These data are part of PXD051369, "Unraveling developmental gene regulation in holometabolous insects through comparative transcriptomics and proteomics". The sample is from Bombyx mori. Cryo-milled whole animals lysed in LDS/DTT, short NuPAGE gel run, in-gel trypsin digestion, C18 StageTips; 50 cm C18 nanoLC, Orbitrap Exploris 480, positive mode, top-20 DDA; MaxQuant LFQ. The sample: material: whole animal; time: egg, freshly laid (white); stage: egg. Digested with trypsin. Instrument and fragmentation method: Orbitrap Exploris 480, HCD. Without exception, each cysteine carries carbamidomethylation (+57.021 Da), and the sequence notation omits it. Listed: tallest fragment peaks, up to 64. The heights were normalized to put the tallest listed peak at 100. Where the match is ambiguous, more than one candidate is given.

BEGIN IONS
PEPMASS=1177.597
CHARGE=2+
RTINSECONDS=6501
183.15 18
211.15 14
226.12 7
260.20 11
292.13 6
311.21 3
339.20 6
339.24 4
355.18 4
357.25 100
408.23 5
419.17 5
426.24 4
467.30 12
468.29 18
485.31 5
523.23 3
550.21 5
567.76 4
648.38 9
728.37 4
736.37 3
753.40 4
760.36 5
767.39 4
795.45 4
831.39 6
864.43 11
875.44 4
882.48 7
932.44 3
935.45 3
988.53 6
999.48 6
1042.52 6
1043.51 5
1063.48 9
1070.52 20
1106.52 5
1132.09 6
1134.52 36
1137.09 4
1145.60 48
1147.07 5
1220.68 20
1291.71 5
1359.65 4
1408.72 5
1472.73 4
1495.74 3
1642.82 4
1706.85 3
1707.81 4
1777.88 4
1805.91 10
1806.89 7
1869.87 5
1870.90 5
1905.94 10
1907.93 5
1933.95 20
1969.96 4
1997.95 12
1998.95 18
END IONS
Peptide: M(ox)RDMPIATMAPGALSFYQPLK
Confidence: very likely
Other candidates: MRDM(ox)PIATMAPGALSFYQPLK [long shot]
PTMs: oxidation on M1
Chemical formula: C105H168N26O29S3
Theoretical neutral mass: 2353.1633 Da
Cleavages seen: 14 of 20
Observed mass: 2353.179 Da
Assignments (top candidate):
260.20: y2 +LK
357.25: y3 +P
485.31: y4 +Q
648.38: y5 +Y
795.45: y6 +F
882.48: y7 +S
1220.68: y11
1291.71: y12 +A
419.17: b3 +M(ox)RD
550.21: b4 +M
760.36: b6 +PI
831.39: b7 +A
932.44: b8 +T
1063.48: b9 +M
1134.52: b10 +A
567.76: b10 2+
1359.65: b13 +PGA
1472.73: b14 +L
1869.87: b17 +SFY
935.45: b17 2+
1997.95: b18 +Q
999.48: b18 2+
339.24: y3-H2O
467.30: y4-H2O
468.29: y4-NH3
753.40: y14-H2O 2+
355.18: b3-CH4SO
767.39: b7-CH4SO
1070.52: b10-CH4SO
1408.72: b14-CH4SO
1642.82: b16-CH4SO
1933.95: b18-CH4SO
1106.52: a10
1145.60: parent-CH4SO 2+
183.15: int(PI-CO)
211.15: int(PI)
226.12: int(QP)
292.13: int(YQ)
426.24: int(PGALS)
1998.95: b18 M+1